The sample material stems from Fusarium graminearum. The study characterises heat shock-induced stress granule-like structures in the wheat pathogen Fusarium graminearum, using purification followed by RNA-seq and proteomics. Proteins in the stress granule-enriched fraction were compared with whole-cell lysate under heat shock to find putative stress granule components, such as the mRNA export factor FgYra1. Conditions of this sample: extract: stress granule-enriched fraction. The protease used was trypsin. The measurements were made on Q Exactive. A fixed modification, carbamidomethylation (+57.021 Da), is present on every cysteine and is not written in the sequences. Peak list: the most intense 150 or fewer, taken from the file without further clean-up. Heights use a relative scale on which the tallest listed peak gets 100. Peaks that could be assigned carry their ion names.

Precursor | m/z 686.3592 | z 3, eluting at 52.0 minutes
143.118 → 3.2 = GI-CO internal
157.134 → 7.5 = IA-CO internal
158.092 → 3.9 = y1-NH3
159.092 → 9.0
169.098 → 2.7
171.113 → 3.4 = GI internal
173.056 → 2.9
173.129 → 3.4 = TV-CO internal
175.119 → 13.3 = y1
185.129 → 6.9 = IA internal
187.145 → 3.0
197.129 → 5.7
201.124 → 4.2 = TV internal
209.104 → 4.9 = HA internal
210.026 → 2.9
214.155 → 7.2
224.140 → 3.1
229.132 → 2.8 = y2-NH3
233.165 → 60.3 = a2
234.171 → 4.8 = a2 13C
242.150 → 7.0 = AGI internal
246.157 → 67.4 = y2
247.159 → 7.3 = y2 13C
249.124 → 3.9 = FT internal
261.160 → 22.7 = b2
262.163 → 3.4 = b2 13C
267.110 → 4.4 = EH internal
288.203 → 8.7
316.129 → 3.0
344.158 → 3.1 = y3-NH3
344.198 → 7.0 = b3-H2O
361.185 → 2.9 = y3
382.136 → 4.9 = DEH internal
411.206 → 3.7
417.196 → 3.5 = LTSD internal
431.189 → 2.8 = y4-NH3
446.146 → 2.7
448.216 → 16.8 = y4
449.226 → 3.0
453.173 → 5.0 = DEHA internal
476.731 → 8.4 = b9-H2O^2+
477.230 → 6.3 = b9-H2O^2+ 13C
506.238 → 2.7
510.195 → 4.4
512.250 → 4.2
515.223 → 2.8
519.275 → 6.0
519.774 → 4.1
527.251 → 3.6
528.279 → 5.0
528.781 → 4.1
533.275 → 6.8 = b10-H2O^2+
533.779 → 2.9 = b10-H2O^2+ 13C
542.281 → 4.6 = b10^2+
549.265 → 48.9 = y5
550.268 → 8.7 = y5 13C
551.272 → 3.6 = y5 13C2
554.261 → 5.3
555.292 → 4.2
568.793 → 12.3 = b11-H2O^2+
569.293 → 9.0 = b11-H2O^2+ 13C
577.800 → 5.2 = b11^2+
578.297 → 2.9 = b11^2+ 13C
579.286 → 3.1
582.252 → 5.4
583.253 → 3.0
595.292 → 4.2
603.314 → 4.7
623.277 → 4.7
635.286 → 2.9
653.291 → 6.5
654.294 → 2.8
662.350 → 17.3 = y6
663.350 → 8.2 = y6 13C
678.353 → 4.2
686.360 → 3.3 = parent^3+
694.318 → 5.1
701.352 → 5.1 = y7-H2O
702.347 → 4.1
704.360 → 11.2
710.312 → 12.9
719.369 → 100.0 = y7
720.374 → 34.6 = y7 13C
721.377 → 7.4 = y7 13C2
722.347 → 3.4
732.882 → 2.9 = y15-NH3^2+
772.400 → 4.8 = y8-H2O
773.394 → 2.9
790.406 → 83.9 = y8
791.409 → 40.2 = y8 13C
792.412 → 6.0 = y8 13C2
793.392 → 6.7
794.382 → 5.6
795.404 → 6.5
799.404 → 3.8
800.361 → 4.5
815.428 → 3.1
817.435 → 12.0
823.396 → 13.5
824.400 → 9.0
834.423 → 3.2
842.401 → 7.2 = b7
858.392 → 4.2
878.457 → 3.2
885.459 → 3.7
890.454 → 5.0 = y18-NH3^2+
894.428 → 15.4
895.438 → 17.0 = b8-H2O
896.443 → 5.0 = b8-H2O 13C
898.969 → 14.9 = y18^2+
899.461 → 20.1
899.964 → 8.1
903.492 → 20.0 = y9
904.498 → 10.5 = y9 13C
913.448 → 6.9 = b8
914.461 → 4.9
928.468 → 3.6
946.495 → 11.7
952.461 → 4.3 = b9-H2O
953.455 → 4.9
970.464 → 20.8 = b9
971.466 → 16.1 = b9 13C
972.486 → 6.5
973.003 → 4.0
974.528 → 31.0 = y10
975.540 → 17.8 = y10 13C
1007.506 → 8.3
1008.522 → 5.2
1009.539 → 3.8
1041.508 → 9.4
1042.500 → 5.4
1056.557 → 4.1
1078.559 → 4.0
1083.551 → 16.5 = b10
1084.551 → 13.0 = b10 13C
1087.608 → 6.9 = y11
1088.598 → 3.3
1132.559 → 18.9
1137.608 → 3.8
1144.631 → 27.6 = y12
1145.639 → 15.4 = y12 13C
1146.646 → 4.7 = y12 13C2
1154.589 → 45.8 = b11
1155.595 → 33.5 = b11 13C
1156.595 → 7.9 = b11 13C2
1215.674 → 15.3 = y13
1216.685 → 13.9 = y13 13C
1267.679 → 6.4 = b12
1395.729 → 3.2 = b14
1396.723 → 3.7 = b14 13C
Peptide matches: {"LFTVDEHAGIAIAGLTSDAR": "confident, 99%"}
Formula: C90H145N25O30
Monoisotopic mass: 2056.0589 Da
Intensity explained: 73%
Bond coverage: 14 of 19
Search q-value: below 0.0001
From protein: Proteasome subunit alpha type (FUG_LOCUS337035, A0A2H3HR05)
Order taken from the database: L1-F2, T3-H7